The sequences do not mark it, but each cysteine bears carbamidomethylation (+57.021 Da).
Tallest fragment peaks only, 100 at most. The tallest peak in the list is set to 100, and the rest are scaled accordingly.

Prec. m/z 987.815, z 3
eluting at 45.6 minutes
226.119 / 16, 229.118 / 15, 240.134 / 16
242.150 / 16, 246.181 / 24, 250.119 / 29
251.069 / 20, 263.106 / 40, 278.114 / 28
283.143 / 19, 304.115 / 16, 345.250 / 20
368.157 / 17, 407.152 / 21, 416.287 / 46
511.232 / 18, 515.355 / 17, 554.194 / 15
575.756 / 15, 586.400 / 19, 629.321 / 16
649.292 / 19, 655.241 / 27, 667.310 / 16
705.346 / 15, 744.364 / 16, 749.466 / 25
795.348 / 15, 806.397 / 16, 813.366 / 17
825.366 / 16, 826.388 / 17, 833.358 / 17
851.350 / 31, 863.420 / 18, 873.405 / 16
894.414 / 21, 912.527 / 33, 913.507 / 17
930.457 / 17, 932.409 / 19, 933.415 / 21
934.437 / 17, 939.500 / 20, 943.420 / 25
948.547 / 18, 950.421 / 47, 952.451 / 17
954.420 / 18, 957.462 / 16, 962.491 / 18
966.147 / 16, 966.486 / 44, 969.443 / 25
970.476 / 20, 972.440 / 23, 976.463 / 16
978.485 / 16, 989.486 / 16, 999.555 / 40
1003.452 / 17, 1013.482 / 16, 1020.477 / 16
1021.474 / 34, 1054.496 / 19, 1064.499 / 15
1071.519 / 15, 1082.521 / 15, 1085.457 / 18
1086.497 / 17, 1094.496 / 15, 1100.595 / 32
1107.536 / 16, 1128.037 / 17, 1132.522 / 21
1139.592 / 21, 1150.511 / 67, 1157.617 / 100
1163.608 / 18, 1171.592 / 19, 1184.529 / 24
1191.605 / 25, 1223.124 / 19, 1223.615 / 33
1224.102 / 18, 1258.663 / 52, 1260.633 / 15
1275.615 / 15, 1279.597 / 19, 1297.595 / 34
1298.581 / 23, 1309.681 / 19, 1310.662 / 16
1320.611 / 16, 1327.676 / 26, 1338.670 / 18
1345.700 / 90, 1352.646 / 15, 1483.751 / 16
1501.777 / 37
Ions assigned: 1157.617 [y11], 1345.700 [y13], 1150.511 [b10], 1258.663 [y12], 950.421 [b8], 416.287 [y4], 966.486 [precursor-CH4SO 3+], 999.555 [y9], 1501.777 [y15], 1021.474 [b9], 1297.595 [b11], 912.527 [y8], 1100.595 [y10], 851.350 [b7], 250.119 [a2], 278.114 [b2], 655.241 [b5], 1327.676 [y13-H2O], 749.466 [y7], 246.181 [y2], 407.152 [b3], 1139.592 [y11-H2O], 933.415 [b8-NH3], 345.250 [y3], 586.400 [y6], 932.409 [b8-H2O], 962.491 [y18-NH3 2+], 1003.452 [b9-H2O], 515.355 [y5], 833.358 [b7-H2O], 242.150 [internal AVA], 1483.751 [y15-H2O], 554.194 [b4]
Best match: NYEM(ox)TPVVAEFYGVSTGTSYYAVAVVK
Match confidence: high
Molecular formula: C136H201N29O43S
Bonds covered: 22 of 26
From protein: Transferrin-like domain-containing protein (PMEA_00034045, A0AAU9XZC4)
Protein positions: 92-118

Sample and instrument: The sample was obtained from Pocillopora acuta. Experimental condition: material: whole larvae (pool of 10); time: planula larva. Digested with trypsin. Instrument: Q Exactive HF; fragmentation: HCD.